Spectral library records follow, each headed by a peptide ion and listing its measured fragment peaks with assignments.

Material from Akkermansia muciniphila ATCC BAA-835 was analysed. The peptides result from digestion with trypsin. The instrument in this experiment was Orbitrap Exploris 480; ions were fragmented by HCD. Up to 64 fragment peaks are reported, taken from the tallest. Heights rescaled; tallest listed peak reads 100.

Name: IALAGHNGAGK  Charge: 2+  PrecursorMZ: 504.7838
101.071 8
129.102 13 y1-H2O
130.086 6 y1-NH3
136.076 4
145.097 75
147.113 10 y1
157.134 12 a2
173.092 43
175.119 2
185.128 18 b2
186.088 5 internal GAG
186.124 4 y2-H2O
223.155 5
250.119 8
251.150 14
260.197 6
278.115 5
283.142 2
287.134 9
298.213 4 b3
301.152 4
356.181 8 y8(2+)
362.205 5
391.210 3
393.139 3
396.716 3
410.714 6
412.723 14 y9(2+)
414.235 5
419.226 18
445.313 21
446.234 11 y5
448.240 11 y10(2+)
450.160 2
454.744 13
464.215 3
487.748 3
496.268 6 precursor-NH3(2+)
496.758 6
542.330 4
560.341 32
561.230 3
577.297 5
578.258 4
583.291 3 y6
640.315 16 y7
673.335 2
691.344 11
705.391 3
709.357 2
711.353 20 y8
723.403 47
733.390 3
762.370 3
819.434 4
820.418 23
824.438 16 y9
837.446 100
848.415 2
863.429 3
891.464 5
895.472 10 y10
908.481 14
919.451 9
Reliability: 99%

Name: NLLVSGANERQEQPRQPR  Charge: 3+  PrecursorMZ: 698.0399
129.102 11
155.118 4
175.119 4 y1
183.112 7
200.139 78 a2
228.134 59 b2
272.174 3 y2
313.224 7 a3
341.218 43 b3
391.225 22 y6(2+)
440.286 5 b4
519.252 3
519.780 3 y8(2+)
584.633 4 y15(3+)
597.826 14 y9(2+)
622.330 28 y16(3+)
660.025 20 y17(3+)
663.351 14
670.372 3
678.689 4
679.359 3
680.349 4
681.339 3
683.370 4
686.363 5
686.689 9
687.015 6
692.040 12 precursor-H2O(3+)
692.366 63 precursor-NH3(3+)
710.857 3 y11-NH3(2+)
748.865 5
749.376 4
774.885 16 y13-NH3(2+)
781.441 3 y6
783.404 20 y13(2+)
796.902 5
798.396 7
805.906 7
817.913 5 y14-H2O(2+)
818.402 61 y14-NH3(2+)
826.915 77 y14(2+)
846.433 6
846.937 7 b15(2+)
854.951 4
855.439 12
867.460 6
867.938 59 y15-NH3(2+)
876.450 100 y15(2+)
902.979 5
911.979 8
915.968 3
923.993 6 y16-H2O(2+)
924.479 45 y16-NH3(2+)
932.992 90 y16(2+)
959.491 3 b17(2+)
968.506 7
983.391 3
986.003 5
986.526 5
994.527 4
1155.420 9
1268.504 7
1311.672 7 b12
1312.658 5
Reliability: 99%